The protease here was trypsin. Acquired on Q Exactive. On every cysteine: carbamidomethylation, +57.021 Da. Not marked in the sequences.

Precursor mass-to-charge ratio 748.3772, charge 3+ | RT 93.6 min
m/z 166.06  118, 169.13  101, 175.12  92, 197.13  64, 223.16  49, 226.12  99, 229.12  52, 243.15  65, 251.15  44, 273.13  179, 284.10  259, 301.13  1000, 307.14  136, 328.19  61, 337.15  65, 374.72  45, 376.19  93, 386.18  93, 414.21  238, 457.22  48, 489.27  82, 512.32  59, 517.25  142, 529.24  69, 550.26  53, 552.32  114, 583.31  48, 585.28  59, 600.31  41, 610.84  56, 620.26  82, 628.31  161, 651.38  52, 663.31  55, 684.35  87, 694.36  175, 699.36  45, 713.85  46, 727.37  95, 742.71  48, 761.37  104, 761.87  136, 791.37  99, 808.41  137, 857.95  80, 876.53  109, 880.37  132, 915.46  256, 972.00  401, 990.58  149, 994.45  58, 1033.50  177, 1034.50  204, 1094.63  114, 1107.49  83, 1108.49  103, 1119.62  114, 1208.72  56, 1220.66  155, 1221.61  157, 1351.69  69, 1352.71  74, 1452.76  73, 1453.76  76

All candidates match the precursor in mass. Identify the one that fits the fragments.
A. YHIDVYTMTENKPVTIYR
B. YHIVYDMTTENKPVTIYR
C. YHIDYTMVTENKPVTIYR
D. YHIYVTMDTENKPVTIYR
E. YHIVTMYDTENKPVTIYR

Candidate A: YHIDVYTMTENKPVTIYR. Ion matches (b and y): 20 for A, 15 for B, 15 for C, 13 for D and 13 for E.

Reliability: 99%
Assigned peaks:
internal-PV-CO	169.13
y1	175.12
internal-PV	197.13
internal-HI-CO	223.16
internal-ID	229.12
internal-NK	243.15
internal-HI	251.15
a2	273.13
b2	301.13
internal-IDV	328.19
y6^2	374.72
b3	414.21
b4	529.24
y4	552.32
a5	600.31
y10^2	610.84
b5	628.31
y5	651.38
precursor-NH3^3	742.71
b6	791.37
y13^2	808.41
y14^2	857.95
y7	876.53
y15^2	915.46
y16^2	972.00
y8	990.58
y9	1119.62
y10	1220.66
y11	1351.69
y12	1452.76
y12 iso1	1453.76